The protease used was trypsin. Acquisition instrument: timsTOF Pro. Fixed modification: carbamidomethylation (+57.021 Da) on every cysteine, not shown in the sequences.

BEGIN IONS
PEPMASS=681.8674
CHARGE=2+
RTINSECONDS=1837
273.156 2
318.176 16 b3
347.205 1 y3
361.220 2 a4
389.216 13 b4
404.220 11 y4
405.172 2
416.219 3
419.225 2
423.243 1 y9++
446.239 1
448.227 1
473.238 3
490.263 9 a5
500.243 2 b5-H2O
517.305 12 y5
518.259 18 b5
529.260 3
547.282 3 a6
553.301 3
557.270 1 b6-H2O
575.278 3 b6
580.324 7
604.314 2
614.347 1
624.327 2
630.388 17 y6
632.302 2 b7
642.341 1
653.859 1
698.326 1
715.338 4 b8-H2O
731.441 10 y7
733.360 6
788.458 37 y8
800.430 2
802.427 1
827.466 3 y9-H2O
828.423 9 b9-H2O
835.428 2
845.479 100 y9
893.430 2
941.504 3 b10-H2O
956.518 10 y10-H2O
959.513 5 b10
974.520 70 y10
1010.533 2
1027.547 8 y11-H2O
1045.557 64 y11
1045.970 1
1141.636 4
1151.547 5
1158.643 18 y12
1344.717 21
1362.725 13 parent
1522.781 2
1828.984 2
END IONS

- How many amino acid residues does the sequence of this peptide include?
  The peptide has 14 residues.

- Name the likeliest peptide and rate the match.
  GFLAEGGTIIGTAR (confidence 0.99)